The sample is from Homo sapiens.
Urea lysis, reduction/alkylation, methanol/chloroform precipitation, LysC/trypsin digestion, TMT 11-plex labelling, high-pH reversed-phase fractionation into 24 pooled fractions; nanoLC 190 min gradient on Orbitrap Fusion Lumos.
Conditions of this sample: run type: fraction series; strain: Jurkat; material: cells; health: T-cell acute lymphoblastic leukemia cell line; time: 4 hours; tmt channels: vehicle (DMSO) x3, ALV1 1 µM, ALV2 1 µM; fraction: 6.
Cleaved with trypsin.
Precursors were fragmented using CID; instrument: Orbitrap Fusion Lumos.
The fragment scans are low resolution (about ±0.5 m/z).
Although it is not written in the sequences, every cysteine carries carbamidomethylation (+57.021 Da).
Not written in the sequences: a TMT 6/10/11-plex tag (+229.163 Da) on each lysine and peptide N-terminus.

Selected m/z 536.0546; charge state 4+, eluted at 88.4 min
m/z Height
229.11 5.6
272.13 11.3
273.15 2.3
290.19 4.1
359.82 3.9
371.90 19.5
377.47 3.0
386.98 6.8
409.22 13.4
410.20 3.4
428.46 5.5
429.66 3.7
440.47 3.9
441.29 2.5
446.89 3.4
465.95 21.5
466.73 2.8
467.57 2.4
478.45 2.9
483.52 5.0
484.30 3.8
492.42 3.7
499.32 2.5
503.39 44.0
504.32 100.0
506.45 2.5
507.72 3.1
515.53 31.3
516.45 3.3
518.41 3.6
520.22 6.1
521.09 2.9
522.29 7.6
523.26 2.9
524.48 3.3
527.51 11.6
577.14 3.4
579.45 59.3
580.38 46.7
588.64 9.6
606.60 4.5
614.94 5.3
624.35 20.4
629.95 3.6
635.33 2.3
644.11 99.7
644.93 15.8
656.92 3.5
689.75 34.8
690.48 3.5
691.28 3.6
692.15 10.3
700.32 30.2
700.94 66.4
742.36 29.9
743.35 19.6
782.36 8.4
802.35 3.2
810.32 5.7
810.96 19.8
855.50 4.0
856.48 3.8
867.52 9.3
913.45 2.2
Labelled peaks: 272.13 [y2] | 371.90 [y6^2 or y9^3] | 409.22 [y3] | 410.20 [y3 13C] | 465.95 [b4^2] | 492.42 [y8^2] | 504.32 [y4-H2O] | 515.53 [b5^2] | 522.29 [y4] | 523.26 [y4 13C] | 579.45 [y5] | 624.35 [b12^3] | 644.11 [b7^2] | 690.48 [a2] | 700.32 [b8^2] | 742.36 [y6] | 782.36 [b9^2] | 855.50 [y7]
Proposed peptide: KMPDVEQLYGLHPR
Match confidence: firm
Chemical formula: C91[13C]8H159N23[15N]2O25S | Precursor mass error: +1.1 ppm | Intensity explained: 53% | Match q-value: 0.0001 | Order taken from the database: K1-D4, P13-R14